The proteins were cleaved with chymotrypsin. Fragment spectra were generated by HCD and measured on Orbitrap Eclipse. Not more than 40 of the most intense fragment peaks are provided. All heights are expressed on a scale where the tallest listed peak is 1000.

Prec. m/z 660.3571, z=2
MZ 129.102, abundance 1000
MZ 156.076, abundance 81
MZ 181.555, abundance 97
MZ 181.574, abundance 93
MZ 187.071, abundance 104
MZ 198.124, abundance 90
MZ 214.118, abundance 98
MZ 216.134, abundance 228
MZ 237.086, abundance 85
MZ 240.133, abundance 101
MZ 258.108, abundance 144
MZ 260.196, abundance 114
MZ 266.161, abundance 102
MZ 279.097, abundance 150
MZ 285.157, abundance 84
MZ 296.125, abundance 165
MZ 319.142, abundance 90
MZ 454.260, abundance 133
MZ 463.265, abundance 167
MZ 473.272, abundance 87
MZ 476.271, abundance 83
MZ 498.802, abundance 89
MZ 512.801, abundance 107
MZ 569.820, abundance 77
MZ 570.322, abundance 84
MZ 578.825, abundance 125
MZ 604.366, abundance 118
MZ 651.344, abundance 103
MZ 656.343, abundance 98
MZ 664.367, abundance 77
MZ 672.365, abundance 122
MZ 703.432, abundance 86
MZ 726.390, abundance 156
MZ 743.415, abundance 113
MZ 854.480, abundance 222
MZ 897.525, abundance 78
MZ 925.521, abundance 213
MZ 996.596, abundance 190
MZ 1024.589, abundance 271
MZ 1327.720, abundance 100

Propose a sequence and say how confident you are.
GEAAVRAAKAVNY
Estimated probability: 99%

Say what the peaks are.
y2 = 296.125; b2 = 187.071; b3 = 258.108; b8 = 726.390; b9 = 854.480; b10 = 925.521; b10++ = 463.265; b11 = 1024.589; b11++ = 512.801; b12++ = 569.820; y2-NH3 = 279.097; b10-H2O++ = 454.260; a10 = 897.525; a11 = 996.596; internal AVN = 285.157; b12++ isotope = 570.322

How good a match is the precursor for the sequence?
The error is +0.2 ppm relative to the theoretical m/z of 660.3570.

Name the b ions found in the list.
b2, b3, b8, b9, b10, b11 and b12.

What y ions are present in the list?
y2.

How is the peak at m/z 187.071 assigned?
What appears at m/z 187.071 is b2, namely the first 2 residues (GE), charge 1+.